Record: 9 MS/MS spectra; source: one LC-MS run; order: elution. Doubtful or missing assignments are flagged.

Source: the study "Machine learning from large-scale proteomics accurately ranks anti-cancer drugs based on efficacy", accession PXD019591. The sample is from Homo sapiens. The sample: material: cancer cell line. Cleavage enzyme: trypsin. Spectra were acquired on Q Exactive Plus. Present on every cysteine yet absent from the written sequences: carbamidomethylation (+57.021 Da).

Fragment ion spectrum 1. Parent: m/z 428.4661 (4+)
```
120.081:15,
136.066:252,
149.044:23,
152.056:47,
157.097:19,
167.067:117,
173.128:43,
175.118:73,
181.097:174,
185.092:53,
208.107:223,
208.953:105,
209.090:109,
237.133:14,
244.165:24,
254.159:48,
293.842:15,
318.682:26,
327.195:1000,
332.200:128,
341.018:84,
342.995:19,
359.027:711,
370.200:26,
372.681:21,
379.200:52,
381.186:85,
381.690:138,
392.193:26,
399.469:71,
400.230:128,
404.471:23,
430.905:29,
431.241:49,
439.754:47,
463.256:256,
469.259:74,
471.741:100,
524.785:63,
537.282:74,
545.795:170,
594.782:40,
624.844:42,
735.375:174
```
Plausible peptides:
1) QPPSLPDRS[+79.9663]PRPQR (90%)
Peaks accounted for: 157.097 is int PS-CO, 175.118 is y1, 185.092 is int PS, 208.107 is b2-H2O, 209.090 is b2-NH3, 254.159 is int PR, 318.682 is y5-NH3++, 327.195 is y5++, 392.193 is b4-H2O, 400.230 is y3, 439.754 is y7-H3PO4++, 545.795 is y9-H3PO4++, 594.782 is y9++, 735.375 is b7

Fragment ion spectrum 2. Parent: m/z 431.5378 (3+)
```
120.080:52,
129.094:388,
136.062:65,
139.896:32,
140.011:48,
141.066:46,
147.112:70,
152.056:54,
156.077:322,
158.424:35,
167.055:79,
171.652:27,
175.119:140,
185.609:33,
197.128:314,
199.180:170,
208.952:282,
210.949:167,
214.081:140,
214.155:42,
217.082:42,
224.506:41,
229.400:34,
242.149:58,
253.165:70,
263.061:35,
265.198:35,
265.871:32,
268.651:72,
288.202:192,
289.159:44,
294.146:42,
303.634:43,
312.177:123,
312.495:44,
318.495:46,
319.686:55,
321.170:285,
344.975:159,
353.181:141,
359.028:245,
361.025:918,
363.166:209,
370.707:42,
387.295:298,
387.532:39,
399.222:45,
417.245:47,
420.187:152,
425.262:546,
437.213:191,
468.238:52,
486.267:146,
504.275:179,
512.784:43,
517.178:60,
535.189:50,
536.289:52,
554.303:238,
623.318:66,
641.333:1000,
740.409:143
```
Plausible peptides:
1) QLS[+79.9663]SGVSEIRH (70%)
2) QLSS[+79.9663]GVSEIRH (30%)
Same sequence; the site is what is uncertain.
Peaks accounted for under the best match: 156.077 is y1, 214.155 is a2, 242.149 is b2, 268.651 is y4-H2O++, 312.177 is y2, 321.170 is y5++, 370.707 is y6++, 399.222 is y7++, 425.262 is y3, 486.267 is int SEIR, 535.189 is b5-H2O, 536.289 is y4-H2O, 554.303 is y4, 623.318 is y5-H2O, 641.333 is y5, 740.409 is y6

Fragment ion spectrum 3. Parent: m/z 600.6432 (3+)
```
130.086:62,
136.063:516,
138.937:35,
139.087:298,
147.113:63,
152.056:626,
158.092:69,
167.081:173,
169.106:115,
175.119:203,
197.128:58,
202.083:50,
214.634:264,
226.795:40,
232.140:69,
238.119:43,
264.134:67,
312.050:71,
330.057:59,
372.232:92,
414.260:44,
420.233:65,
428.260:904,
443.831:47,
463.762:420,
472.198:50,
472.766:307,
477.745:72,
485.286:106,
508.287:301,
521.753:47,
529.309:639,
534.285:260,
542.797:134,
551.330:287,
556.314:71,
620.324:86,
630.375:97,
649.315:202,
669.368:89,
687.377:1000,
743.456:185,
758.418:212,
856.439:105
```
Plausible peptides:
1) S[+79.9663]PPRPLLSNASATPVGR (99%)
Peaks accounted for: 158.092 is y1-NH3, 167.081 is b2-H3PO4, 175.119 is y1, 197.128 is int PV, 202.083 is int SN, 214.634 is y4++, 232.140 is y2, 264.134 is b3-H3PO4, 372.232 is b7-H3PO4++, 420.233 is b4-H3PO4, 428.260 is y4, 472.766 is b9-H3PO4++, 508.287 is b10-H3PO4++, 521.753 is b9++, 529.309 is y5, 630.375 is b6-H3PO4, 669.368 is y7-H2O, 687.377 is y7, 743.456 is b7-H3PO4, 758.418 is y8

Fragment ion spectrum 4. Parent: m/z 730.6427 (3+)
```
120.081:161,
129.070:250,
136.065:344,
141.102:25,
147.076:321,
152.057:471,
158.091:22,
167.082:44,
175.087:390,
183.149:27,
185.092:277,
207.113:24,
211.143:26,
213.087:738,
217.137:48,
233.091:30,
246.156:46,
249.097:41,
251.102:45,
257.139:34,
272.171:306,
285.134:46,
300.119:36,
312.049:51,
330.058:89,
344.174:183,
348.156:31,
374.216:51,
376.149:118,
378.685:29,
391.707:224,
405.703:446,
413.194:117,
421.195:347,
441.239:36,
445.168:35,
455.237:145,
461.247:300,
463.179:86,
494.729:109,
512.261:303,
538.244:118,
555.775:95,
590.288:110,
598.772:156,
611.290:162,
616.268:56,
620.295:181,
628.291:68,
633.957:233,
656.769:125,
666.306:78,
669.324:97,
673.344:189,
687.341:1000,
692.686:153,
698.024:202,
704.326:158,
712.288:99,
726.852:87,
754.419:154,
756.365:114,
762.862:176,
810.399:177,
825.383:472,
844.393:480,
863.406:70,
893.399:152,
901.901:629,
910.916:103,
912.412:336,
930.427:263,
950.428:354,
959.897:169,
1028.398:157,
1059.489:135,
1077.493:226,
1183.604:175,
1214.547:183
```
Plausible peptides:
1) SSPDYSLQHFSSS[+79.9663]PESQAR (95%)
Peaks accounted for: 120.081 is imm F, 147.076 is a2, 158.091 is y1-NH3, 246.156 is y2, 300.119 is int SPD, 344.174 is y6++, 374.216 is y3, 376.149 is int PDY, 378.685 is y7-H3PO4++, 413.194 is int QHF, 461.247 is y4, 463.179 is int SPDY, 590.288 is y5, 616.268 is b11-H2O++, 656.769 is y11++, 669.324 is y6-H2O, 687.341 is y6, 704.326 is int PDYSLQ, 712.288 is y12-NH3++, 756.365 is y7-H3PO4, 910.916 is y16-H3PO4++, 930.427 is y9-H3PO4, 959.897 is y16++, 1028.398 is y9, 1077.493 is y10-H3PO4, 1214.547 is y11-H3PO4

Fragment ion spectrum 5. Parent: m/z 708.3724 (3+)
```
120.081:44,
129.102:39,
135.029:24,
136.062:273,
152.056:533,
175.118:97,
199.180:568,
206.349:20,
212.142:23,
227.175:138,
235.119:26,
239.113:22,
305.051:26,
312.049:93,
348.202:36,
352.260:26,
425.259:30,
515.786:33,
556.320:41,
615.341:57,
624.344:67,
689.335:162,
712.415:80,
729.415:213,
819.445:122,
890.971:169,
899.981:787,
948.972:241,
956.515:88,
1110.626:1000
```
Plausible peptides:
1) ILGSQS[+79.9663]PLHPSTLSTVIHR (70%)
2) ILGS[+79.9663]QSPLHPSTLSTVIHR (20%)
Same sequence; the site is what is uncertain.
Peaks accounted for under the best match: 175.118 is y1, 199.180 is a2, 227.175 is b2, 235.119 is int HP, 348.202 is int PLH, 425.259 is y3, 615.341 is y11-H2O++, 624.344 is y11++, 712.415 is y6, 729.415 is y13++, 899.981 is y17-H3PO4++, 948.972 is y17++, 956.515 is y18-H3PO4++, 1110.626 is y10

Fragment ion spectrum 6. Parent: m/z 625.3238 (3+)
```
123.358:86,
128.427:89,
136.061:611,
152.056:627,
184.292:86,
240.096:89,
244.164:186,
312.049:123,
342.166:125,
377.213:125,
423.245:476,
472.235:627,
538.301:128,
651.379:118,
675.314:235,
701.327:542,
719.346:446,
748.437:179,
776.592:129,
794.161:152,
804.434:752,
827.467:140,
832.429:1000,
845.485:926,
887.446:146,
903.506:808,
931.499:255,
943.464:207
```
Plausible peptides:
1) NRPYTSLVPPLS[+79.9663]PQPK (90%)
Peaks accounted for: 244.164 is y2, 423.245 is y8-H3PO4++, 472.235 is y8++, 538.301 is y5-H3PO4, 651.379 is y6-H3PO4, 719.346 is b6, 748.437 is y7-H3PO4, 804.434 is a7, 832.429 is b7, 845.485 is y8-H3PO4, 903.506 is a8, 931.499 is b8, 943.464 is y8

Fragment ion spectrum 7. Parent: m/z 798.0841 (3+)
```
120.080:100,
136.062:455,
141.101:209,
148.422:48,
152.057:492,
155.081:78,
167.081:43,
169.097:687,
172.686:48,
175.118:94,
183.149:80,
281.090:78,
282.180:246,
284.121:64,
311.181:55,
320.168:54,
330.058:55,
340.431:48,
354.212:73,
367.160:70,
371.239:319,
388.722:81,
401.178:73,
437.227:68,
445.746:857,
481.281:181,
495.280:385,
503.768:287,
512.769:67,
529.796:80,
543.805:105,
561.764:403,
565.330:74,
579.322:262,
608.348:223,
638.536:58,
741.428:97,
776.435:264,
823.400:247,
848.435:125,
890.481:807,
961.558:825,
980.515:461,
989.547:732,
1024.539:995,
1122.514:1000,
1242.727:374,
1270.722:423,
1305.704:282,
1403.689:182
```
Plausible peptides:
1) PGRPLSPANVPALPGETVTS[+79.9663]PVR (60%)
2) PGRPLSPANVPALPGET[+79.9663]VTSPVR (20%)
3) PGRPLSPANVPALPGETVT[+79.9663]SPVR (15%)
Same sequence; the site is what is uncertain.
Peaks accounted for under the best match: 141.101 is int PA-CO, 155.081 is b2, 169.097 is int PA, 175.118 is y1, 282.180 is int PAL, 284.121 is int PGE, 311.181 is b3, 354.212 is y3-NH3, 371.239 is y3, 388.722 is b8++, 437.227 is b9-NH3++, 445.746 is b9++, 495.280 is b10++, 512.769 is y10-H3PO4++, 543.805 is b11++, 561.764 is y10++, 579.322 is b12++, 608.348 is b6, 741.428 is y7-H3PO4, 776.435 is b8, 890.481 is b9, 961.558 is a10, 989.547 is b10, 1024.539 is y10-H3PO4, 1122.514 is y10, 1242.727 is a13, 1270.722 is b13, 1305.704 is y13-H3PO4, 1403.689 is y13

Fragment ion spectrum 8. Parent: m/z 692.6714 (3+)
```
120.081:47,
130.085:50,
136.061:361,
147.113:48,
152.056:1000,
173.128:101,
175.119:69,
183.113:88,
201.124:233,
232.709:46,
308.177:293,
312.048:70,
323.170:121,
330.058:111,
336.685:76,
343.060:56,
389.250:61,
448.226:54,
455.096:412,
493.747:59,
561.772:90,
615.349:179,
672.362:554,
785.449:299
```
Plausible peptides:
1) Q[+0.9840]VSASELHTS[+79.9663]GILGPETLR (80%)
Peaks accounted for: 175.119 is y1, 201.124 is a2, 308.177 is y5++, 336.685 is y6++, 389.250 is y3, 561.772 is y10++, 615.349 is y5, 672.362 is y6, 785.449 is y7

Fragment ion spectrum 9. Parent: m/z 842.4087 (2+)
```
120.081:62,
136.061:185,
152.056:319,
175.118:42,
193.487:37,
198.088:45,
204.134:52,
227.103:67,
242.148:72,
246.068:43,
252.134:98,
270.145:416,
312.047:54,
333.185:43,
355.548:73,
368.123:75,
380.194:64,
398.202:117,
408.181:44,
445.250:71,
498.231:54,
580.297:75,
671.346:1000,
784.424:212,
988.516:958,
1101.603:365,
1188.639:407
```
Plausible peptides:
1) SS[+79.9663]LQSLFGLPEAAGAR (55%)
2) S[+79.9663]SLQSLFGLPEAAGAR (45%)
Same sequence; the site is what is uncertain.
Peaks accounted for under the best match: 120.081 is imm F, 175.118 is y1, 227.103 is int PE, 242.148 is int LQ, 270.145 is b3-H3PO4, 368.123 is b3, 398.202 is b4-H3PO4, 445.250 is y5, 671.346 is y7, 784.424 is y8, 988.516 is y10, 1101.603 is y11, 1188.639 is y12